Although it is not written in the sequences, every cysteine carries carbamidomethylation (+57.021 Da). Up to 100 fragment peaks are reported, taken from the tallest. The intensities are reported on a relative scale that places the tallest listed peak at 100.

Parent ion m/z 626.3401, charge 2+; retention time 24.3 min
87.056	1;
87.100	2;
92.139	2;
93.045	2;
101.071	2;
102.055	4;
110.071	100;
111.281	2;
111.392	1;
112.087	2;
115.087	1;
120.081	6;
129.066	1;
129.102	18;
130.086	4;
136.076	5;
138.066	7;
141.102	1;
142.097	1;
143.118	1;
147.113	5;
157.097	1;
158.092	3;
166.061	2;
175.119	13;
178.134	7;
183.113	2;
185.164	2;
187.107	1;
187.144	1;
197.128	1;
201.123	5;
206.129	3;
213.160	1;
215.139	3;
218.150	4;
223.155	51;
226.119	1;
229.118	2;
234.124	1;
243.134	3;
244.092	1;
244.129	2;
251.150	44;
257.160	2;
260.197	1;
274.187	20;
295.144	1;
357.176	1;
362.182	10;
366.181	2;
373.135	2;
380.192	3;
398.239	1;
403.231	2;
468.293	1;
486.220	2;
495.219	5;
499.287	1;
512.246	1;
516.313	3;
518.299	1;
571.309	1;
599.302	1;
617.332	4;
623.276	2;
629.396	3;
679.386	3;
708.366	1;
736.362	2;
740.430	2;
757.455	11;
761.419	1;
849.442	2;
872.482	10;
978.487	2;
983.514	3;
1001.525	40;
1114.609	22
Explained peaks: y(1) +R at 175.119, y(2) +V at 274.187, y(3) +E at 403.231, y(4) +L at 516.313, y(5) +I at 629.396, y(6) +Q at 757.455, y(7) +D at 872.482, y(8) +E at 1001.525, y(9) +L at 1114.609, b(2) +HL at 251.150, b(3) +E at 380.192, b(4) +D at 495.219, b(5) +Q at 623.276, b(6) +I at 736.362, b(7) +L at 849.442, b(8) +E at 978.487, y(1)-NH3 at 158.092, y(2)-NH3 at 257.160, y(4)-NH3 at 499.287, y(6)-NH3 at 740.430, y(8)-H2O at 983.514, b(3)-H2O at 362.182, a(2) at 223.155, a(6) at 708.366, p-H2O^2 at 617.332, int(EV-CO) at 201.123, int(LE-CO) at 215.139, int(EV) at 229.118, int(LE) at 243.134, int(DQ) at 244.092, int(DQI) at 357.176, int(EDQ) at 373.135, int(LEDQ) at 486.220, immonium Q at 101.071, immonium E at 102.055, immonium H at 110.071, immonium R-NH3 at 112.087
Putative peptide: HLEDQILEVR
Match confidence: near certain, 99%
Alternatives: none
Mods: none; Theoretical neutral mass: 1250.6619 Da; Error: +3.0 ppm; Share of listed intensity explained: 78%; Bonds covered: 9 of 9; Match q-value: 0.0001; Protein match: Transcription termination/antitermination protein NusG (nusG, C7G6S7)

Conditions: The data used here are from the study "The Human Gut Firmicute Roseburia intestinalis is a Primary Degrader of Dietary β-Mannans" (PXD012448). The sample was sourced from Roseburia intestinalis L1-82. Conditions of this sample: strain: L1-82; genome: PRJNA30005; medium: YCFA with 0.5% glucose; time: mid-exponential phase. The digestion used trypsin. These are HCD spectra acquired on Q Exactive.